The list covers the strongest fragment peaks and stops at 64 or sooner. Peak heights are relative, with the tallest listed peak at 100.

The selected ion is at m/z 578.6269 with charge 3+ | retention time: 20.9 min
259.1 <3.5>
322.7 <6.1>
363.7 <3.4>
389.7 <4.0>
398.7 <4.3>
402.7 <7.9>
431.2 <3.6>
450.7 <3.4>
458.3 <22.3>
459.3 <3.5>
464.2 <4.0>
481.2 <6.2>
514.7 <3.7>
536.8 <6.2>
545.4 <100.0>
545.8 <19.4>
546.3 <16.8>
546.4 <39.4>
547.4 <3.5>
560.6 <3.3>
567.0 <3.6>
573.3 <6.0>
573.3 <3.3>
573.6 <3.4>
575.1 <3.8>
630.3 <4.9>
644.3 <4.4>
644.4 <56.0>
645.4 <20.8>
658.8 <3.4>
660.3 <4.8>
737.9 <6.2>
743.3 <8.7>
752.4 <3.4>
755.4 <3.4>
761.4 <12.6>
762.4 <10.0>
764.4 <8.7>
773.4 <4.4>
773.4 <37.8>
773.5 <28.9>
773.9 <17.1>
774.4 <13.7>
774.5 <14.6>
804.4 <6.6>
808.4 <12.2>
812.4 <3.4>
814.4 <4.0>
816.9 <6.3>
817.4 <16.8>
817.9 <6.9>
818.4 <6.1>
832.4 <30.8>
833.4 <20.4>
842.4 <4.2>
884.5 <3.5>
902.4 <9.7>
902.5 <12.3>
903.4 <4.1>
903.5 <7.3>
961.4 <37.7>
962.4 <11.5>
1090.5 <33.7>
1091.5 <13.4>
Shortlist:
#1 TSADRETAEEVSARIV	0.99
Mods: none
Calculated mass: 1732.8592 Da
Error: -0.2 ppm
Matched intensity: 61%
Bond coverage: 10 of 15
Source protein: Microtubule-associated protein 2 (MAP2, P11137)
Observed mass: 1732.859 Da
Peptide ends: one end was not made by the enzyme
Peak labels: y5 545.4, y6 644.4, b9 961.4, b10 1090.5, b8 832.4, y7 773.5, y4 458.3, y6+i 645.4, b8+i 833.4, b10(2+) 545.8, b10+i 1091.5, b7 761.4, y8 902.5, b9+i 962.4, y14-18(2+) 764.4, b7-18 or b14-18(2+) 743.3, y15(2+) 816.9, b9(2+) 481.2, y13(2+) 737.9, y6(2+) 322.7, b6 660.3, y8+i 903.4, b8-18 814.4, y4+i 459.3, y8-18 884.5, b14(2+) 752.4

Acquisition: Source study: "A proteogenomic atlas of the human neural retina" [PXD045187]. Sample origin: Homo sapiens. Proteogenomic atlas of the healthy human neural retina, combining long-read RNA sequencing, whole-genome sequencing and shotgun proteomics to find novel transcript and protein isoforms. Neural retina from three donors without visual impairment was digested with several proteases to maximise coverage and searched against a custom database of predicted novel open reading frames. Sample details: material: neural retina; clinical group: healthy (no visual impairment). The proteins were cleaved with chymotrypsin. Acquisition was done on timsTOF Pro 2. Low-resolution MS/MS; allow 0.5 m/z on fragment masses.